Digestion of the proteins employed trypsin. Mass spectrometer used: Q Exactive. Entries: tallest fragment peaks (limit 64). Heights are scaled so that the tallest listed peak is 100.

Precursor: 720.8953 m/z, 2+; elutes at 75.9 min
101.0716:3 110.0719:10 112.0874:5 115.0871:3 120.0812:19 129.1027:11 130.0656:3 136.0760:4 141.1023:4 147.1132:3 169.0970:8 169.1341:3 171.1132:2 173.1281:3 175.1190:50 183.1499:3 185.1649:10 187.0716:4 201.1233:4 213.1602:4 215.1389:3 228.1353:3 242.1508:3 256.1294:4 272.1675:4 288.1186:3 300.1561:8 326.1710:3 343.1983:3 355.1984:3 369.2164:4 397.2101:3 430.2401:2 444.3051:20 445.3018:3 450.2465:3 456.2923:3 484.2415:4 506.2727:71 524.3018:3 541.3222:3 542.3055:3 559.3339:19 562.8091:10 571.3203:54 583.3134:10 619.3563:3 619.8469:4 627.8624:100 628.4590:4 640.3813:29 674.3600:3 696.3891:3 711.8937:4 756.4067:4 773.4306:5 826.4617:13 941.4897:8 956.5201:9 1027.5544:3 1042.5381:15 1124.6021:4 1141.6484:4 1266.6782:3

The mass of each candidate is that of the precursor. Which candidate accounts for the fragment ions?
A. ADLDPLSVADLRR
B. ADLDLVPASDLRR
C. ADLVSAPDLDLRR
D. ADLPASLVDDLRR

Chosen: D (ADLPASLVDDLRR). b and y ions matched to peaks: 9 for A, 9 for B, 9 for C and 12 for D.

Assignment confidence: 99%
Peak identities: y(1) at 175.1190, y(3) at 444.3051, y(4) at 559.3339, y(5) at 674.3600, y(6) at 773.4306, y(10) at 1141.6484, y(10) 2+ at 571.3203, y(11) 2+ at 627.8624, b(2) at 187.0716, b(3) at 300.1561, b(4) at 397.2101, b(12) at 1266.6782, y(4)-H2O at 541.3222, y(4)-NH3 at 542.3055, y(6)-NH3 at 756.4067, y(8)-NH3 at 956.5201, y(9)-NH3 at 1027.5544, y(10)-NH3 at 1124.6021, y(10)-NH3 2+ at 562.8091, y(11)-NH3 2+ at 619.3563, a(4) at 369.2164, prec-H2O 2+ at 711.8937, internal PA-CO at 141.1023, internal PA at 169.0970, internal SL-CO at 173.1281, internal LV-CO at 185.1649, internal SL at 201.1233, internal LV at 213.1602, internal PAS at 256.1294, internal DLP at 326.1710, internal PASLVD at 583.3134, R-NH3 immonium at 112.0874